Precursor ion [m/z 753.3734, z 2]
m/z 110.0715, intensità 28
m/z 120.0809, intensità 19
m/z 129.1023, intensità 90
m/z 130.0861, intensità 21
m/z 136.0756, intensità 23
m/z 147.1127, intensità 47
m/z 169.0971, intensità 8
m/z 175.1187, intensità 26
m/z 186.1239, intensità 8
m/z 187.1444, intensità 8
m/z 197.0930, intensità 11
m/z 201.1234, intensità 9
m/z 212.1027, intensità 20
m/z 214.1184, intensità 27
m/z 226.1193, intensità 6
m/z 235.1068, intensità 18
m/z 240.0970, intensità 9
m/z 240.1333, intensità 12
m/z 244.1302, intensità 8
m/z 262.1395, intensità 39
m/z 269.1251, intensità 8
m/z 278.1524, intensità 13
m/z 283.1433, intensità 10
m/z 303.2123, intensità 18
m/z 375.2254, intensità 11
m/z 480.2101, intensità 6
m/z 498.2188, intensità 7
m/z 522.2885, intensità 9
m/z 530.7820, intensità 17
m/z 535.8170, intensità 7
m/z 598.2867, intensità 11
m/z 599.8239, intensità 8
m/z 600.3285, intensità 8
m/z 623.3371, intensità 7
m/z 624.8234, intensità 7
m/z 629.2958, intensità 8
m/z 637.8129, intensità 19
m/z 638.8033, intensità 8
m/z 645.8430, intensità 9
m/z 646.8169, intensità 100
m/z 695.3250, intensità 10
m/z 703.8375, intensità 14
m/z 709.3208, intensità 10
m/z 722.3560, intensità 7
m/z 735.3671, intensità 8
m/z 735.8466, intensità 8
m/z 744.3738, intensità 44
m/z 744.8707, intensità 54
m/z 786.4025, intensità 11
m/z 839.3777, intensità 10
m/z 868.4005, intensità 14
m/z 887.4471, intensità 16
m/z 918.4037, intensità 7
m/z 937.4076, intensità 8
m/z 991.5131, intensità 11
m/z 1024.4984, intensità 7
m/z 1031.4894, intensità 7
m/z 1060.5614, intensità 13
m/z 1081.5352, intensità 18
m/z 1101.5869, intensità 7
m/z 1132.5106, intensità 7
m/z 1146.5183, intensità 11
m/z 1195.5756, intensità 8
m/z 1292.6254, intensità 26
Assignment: VNPNGHTYTFIDK, probability 0.99
Mass error: +0.8 ppm
Bond coverage: 12 of 12
Source protein: Melanoma-associated antigen B2 (MAGEB2, O15479)
Residues: 171-183
Protein's organism: Homo sapiens
Measured neutral mass: 1504.732 Da
Order not fixed by the main ion series: none
Annotated peaks:
147.1127: y1
262.1395: y2
375.2254: y3
522.2885: y4
623.3371: y5
786.4025: y6
887.4471: y7
1024.4984: y8
1081.5352: y9
1195.5756: y10
598.2867: y10++
1292.6254: y11
646.8169: y11++
703.8375: y12++
214.1184: b2
129.1023: y1-H2O
130.0861: y1-NH3
244.1302: y2-H2O
637.8129: y11-H2O++
695.3250: y12-NH3++
197.0930: b2-NH3
186.1239: a2
744.3738: parent-H2O++
212.1027: internal-NP
269.1251: internal-PNG
110.0715: immonium H
120.0809: immonium F
136.0756: immonium Y
744.8707: parent-H2O++ 13C

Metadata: Species in the dataset: Homo sapiens and Mus musculus. Proteins were cut into peptides with trypsin. Measured on Q Exactive.